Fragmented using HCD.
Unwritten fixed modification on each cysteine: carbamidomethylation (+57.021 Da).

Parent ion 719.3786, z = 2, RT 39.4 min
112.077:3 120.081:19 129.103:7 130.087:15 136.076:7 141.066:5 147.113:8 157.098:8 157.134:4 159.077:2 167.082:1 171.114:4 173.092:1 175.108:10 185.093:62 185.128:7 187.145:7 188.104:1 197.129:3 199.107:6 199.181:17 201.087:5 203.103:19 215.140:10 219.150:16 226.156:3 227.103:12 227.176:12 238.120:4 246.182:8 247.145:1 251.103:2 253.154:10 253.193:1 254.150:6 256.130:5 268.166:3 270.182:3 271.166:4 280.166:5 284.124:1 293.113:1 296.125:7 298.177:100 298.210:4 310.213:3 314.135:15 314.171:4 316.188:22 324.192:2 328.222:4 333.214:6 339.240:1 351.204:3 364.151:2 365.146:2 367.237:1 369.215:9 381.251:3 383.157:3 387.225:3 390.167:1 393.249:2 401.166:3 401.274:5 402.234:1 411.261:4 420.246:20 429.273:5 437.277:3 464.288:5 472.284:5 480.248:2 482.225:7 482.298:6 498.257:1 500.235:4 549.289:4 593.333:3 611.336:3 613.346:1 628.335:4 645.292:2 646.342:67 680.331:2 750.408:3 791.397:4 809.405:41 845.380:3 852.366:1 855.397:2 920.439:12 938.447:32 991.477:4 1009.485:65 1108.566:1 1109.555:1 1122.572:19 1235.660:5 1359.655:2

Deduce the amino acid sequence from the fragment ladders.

The precursor has m/z 719.3786 and charge 2+, which gives a neutral mass of 1436.743 Da.

Start at 19.018 (water plus a proton) and follow the y series from the C-terminus:
y1 147.113: +128.095 = K
y2 246.182: +99.069 = V
y3 333.214: +87.032 = S
y4 420.246: +87.032 = S
y5 549.289: +129.043 = E
y6 646.342: +97.053 = P
y7 809.405: +163.063 = Y
y8 938.447: +129.042 = E
y9 1009.485: +71.038 = A
y10 1122.572: +113.087 = L/I
y11 1235.660: +113.088 = L/I
MH+ minus the last y ion: 202.09 = possibly A + M, or T + T (order not shown)

b series, read from the N-terminus, starting from a proton (1.007):
b2 203.103: +202.096 = possibly A + M, or T + T (order not shown)
b3 316.188: +113.085 = L/I
b4 429.273: +113.085 = L/I

Result: [gap 202.096]LLAEYPESSVK, incomplete where a mass is shown. L stands for leucine or isoleucine, which have the same mass.

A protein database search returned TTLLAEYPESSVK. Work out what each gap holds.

202.096 = TT (calculated 202.095)
The whole peptide comes to 1436.740 Da, against 1436.743 measured.

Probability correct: 99%
Fragment ions: 147.11: y1, 246.18: y2, 333.21: y3, 420.25: y4, 549.29: y5, 646.34: y6, 809.41: y7, 938.45: y8, 1009.49: y9, 1122.57: y10, 1235.66: y11, 203.10: b2, 316.19: b3, 429.27: b4, 129.10: y1-H2O, 130.09: y1-NH3, 402.23: y4-H2O, 628.34: y6-H2O, 791.40: y7-H2O, 920.44: y8-H2O, 991.48: y9-H2O, 185.09: b2-H2O, 298.18: b3-H2O, 411.26: b4-H2O, 482.30: b5-H2O, 611.34: b6-H2O, 175.11: a2, 401.27: a4, 157.13: internal LA-CO, 173.09: internal AE-CO, 185.13: internal LA, 187.15: internal TL-CO, 197.13: internal TL-H2O, 199.11: internal PE-CO, 199.18: internal LL-CO, 201.09: internal AE, 215.14: internal TL, 227.10: internal PE, 227.18: internal LL, 293.11: internal EY, 296.13: internal PES-H2O, 310.21: internal TLL-H2O, 314.14: internal PES, 314.17: internal LAE, 328.22: internal TLL, 364.15: internal AEY, 390.17: internal EYP, 401.17: internal PESS, 500.24: internal PESSV, 136.08: imm Y